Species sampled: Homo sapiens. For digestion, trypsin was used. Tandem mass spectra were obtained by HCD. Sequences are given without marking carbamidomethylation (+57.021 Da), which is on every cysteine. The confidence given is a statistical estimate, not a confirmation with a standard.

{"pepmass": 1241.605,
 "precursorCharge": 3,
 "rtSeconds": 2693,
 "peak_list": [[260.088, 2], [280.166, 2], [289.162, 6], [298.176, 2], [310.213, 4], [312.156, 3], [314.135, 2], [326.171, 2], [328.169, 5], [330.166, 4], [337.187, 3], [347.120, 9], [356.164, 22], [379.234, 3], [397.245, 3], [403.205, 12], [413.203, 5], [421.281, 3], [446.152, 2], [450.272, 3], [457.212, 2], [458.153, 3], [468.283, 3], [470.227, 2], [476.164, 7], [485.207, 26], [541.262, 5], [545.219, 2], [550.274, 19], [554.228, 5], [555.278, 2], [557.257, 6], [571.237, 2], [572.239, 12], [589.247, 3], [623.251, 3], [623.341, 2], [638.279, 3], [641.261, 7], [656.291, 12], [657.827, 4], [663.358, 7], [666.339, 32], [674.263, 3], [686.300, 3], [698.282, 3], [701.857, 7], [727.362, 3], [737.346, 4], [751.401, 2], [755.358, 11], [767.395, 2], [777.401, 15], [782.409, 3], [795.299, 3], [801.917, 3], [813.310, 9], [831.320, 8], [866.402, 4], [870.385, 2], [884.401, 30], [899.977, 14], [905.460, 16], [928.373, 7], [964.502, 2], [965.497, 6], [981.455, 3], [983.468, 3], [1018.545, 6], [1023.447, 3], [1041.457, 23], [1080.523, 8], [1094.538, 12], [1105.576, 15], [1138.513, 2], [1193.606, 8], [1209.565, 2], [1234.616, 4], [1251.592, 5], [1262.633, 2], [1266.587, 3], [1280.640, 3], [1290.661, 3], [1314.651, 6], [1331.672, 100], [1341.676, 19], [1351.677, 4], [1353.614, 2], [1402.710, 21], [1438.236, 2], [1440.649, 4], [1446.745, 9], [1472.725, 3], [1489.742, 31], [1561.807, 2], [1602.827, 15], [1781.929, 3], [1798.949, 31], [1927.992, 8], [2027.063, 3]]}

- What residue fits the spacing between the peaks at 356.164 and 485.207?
  Here the gap is 129.043, a match for glutamate (E) with its residue mass of 129.043.

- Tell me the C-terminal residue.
  R = arginine.

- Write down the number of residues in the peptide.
  34 residues long.

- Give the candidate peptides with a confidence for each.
  [-17.0265]-QMLESSGDPLPLSDQDVEPVLSAPESLQNLFNNR
Posterior probability: 99%

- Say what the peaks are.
  289.162	y2
403.205	y3
550.274	y4
663.358	y5
777.401	y6
905.460	y7
1018.545	y8
1105.576	y9
1234.616	y10
1331.672	y11
666.339	y11²⁺
1402.710	y12
701.857	y12²⁺
1489.742	y13
1602.827	y14
801.917	y14²⁺
1798.949	y16
899.977	y16²⁺
1927.992	y17
964.502	y17²⁺
2027.063	y18
1341.676	y24²⁺
1446.745	y26²⁺
356.164	b3
485.207	b4
572.239	b5
831.320	b8
928.373	b9
1041.457	b10
1138.513	b11
1251.592	b12
1314.651	y11-NH3
657.827	y11-NH3²⁺
1472.725	y13-NH3
1781.929	y16-NH3
1438.236	y26-NH3²⁺
554.228	b5-H2O
641.261	b6-H2O
698.282	b7-H2O
813.310	b8-H2O
1023.447	b10-H2O
328.169	a3
457.212	a4
260.088	internal SGD
280.166	internal PLS-H2O
298.176	internal PLS
310.213	internal PVL
312.156	internal LES-H2O
314.135	internal PES
326.171	internal DPL
330.166	internal LES
347.120	internal SSGD
397.245	internal PVLS
413.203	internal PLSD
421.281	internal PLPL
446.152	internal SDQD
468.283	internal PVLSA
541.262	internal PLSDQ
555.278	internal PESLQ
623.341	internal PLPLSD
656.291	internal PLSDQD

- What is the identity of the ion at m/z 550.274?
  The ion observed at m/z 550.274 is y4. It represents the last 4 residues (FNNR), charge 1+.

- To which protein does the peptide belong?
  Protein virilizer homolog (VIRMA, Q69YN4), residues 1482 to 1515.